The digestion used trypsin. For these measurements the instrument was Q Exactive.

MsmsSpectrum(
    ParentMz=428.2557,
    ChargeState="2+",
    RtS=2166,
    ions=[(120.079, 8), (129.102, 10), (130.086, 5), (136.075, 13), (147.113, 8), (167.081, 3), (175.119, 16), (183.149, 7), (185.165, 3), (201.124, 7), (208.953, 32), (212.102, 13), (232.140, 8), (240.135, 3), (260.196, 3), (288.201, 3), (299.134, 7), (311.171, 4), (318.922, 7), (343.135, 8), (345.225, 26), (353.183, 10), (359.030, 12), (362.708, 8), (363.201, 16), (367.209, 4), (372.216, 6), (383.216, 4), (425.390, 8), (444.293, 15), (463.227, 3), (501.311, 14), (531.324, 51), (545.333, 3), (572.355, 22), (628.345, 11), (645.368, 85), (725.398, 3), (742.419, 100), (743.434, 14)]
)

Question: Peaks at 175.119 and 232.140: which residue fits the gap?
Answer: Difference 57.021, in line with glycine (G) (residue mass 57.021).

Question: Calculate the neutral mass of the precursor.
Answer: From (m/z − 1.00728) × 2 we get 854.497 Da.

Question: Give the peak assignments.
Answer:
mz,ion
175.119,y1+
232.140,y2+
345.225,y3+
444.293,y4+
531.324,y5+
645.368,y6+
742.419,y7+
628.345,y6-NH3+
725.398,y7-NH3+
362.708,y7-H2O++
363.201,y7-NH3++
183.149,a2+
212.102,internal PN
299.134,internal PNS

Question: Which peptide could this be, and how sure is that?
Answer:
* LPNSVLGR 0.99